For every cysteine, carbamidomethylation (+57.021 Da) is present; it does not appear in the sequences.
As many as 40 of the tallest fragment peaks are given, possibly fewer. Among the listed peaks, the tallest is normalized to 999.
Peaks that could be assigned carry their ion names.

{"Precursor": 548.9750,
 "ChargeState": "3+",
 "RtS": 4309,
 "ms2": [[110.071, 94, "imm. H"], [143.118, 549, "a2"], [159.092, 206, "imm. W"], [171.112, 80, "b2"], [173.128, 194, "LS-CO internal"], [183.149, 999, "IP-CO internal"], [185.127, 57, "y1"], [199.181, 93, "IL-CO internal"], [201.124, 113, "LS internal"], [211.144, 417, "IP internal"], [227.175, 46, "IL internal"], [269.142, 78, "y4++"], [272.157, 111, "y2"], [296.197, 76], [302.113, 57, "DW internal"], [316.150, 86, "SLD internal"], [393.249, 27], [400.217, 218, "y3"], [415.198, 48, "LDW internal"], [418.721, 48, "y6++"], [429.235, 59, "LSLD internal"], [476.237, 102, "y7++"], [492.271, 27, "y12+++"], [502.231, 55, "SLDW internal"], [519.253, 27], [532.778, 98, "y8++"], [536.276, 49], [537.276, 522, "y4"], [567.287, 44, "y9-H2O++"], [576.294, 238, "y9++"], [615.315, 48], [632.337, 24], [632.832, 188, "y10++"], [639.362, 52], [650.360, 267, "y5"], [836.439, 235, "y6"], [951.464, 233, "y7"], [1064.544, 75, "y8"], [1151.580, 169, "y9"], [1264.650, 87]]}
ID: GIPILSLDWLHQSR(+10.01)
Reliability: 99%
Could also be: none
Molecular formula: C69[13C]6H119N17[15N]4O20; Monoisotopic mass: 1643.9023 Da; Error: +0.5 ppm; Matched intensity: 94%; Backbone bonds with an ion: 11 of 13; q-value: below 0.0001; Protein match: Mediator of DNA damage checkpoint protein 1 (MDC1, Q14676); Observed mass: 1643.903 Da; Order taken from the database: G1-I2, P3-I4

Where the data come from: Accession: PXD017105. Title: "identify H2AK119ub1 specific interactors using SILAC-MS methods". The sample under study is from Homo sapiens. Protease: trypsin. Precursors were fragmented using HCD; instrument: Q Exactive.